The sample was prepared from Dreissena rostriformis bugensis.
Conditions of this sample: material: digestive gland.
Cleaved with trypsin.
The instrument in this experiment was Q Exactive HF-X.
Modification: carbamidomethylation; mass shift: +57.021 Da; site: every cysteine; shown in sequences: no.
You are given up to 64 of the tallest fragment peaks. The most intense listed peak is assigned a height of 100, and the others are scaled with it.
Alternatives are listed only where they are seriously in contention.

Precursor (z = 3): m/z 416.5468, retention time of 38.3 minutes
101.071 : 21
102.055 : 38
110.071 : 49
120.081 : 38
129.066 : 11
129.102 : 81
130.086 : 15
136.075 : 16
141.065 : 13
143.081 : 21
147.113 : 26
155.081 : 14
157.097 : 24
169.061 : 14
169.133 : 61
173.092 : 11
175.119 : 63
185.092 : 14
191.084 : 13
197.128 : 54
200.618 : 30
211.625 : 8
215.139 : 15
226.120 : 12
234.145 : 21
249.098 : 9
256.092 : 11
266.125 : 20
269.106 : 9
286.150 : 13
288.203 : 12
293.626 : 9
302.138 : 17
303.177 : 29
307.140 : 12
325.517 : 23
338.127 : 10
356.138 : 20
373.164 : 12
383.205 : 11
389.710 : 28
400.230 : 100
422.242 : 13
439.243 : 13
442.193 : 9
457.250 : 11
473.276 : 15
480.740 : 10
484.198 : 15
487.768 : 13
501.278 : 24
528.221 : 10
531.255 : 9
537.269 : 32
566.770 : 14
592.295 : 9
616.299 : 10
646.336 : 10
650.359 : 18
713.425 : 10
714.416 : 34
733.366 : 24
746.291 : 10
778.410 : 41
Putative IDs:
* EGSPVGAIDM[Oxidation]KK - 0.99
Mods: oxidation on M10; Formula: C52H90N14O19S; Intensity explained: 30%; Cleavages seen: 7 of 11; Residues the ladder does not order: E1-S3, G6-A7, M10-K11
Annotation:
mz,ion
102.055,a1
129.102,y1-H2O
130.086,y1-NH3
147.113,y1
169.061,b2-H2O
211.625,y3^2
256.092,b3-H2O
325.517,y9^3
389.710,y7^2
422.242,y3
439.243,y8^2
487.768,y9^2
537.269,y4
650.359,y5
714.416,y7-CH4SO
778.410,y7